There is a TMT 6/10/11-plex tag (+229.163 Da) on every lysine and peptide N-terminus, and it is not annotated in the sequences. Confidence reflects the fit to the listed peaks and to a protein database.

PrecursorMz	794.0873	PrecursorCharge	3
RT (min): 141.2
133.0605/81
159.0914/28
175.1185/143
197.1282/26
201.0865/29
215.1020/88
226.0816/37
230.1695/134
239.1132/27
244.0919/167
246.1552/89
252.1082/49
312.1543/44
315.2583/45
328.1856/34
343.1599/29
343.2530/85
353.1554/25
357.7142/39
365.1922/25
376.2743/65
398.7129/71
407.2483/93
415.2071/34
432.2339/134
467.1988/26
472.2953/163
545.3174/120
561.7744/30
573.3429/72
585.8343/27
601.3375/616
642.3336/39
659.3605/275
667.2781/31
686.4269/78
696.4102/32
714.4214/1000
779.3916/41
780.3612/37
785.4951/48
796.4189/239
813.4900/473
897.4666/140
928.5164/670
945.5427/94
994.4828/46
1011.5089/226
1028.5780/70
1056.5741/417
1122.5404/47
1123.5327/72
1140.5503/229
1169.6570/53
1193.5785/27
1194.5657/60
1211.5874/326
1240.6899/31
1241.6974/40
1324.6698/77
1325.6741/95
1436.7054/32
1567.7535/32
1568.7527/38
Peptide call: LEELVDQLAENTHNLWAR
Estimated probability: 0.99
Mods: only the fixed ones
Elemental formula: C102[13C]4H167N28[15N]O33
Error: +0.6 ppm
Share of listed intensity explained: 92%
Protein's organism: Drosophila melanogaster
Observed mass: 2379.240 Da
Stretches of unproven order: none
Annotated peaks:
159.0914: imm(W)
175.1185: y1
201.0865: AE internal
215.1020: VD internal
230.1695: intact tag
239.1132: TH internal
244.0919: DQ internal
246.1552: y2
252.1082: HN internal
315.2583: a1
328.1856: LVD internal
343.1599: VDQ internal
343.2530: b1
353.1554: NTH internal
365.1922: HNL internal
398.7129: y6 2+
415.2071: y3-NH3
432.2339: y3
467.1988: NTHN internal
472.2953: b2
545.3174: y4
561.7744: y9-H2O 2+
573.3429: a3
601.3375: b3
642.3336: y5-NH3
659.3605: y5
686.4269: a4
696.4102: b4-H2O
714.4214: b4
779.3916: y6-NH3
785.4951: a5
796.4189: y6
813.4900: b5
897.4666: y7
928.5164: b6
994.4828: y8-NH3
1011.5089: y8
1028.5780: a7
1056.5741: b7
1122.5404: y9-H2O
1123.5327: y9-NH3
1140.5503: y9
1169.6570: b8
1193.5785: y10-H2O
1194.5657: y10-NH3
1211.5874: y10
1240.6899: b9
1241.6974: b9 13C
1324.6698: y11
1325.6741: y11 13C
1567.7535: y13
1568.7527: y13 13C

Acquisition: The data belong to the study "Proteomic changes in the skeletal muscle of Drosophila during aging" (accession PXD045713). The biological material was derived from Drosophila melanogaster. Proteolysis: trypsin. Peptides were fragmented with HCD and the spectra were recorded on Orbitrap Fusion.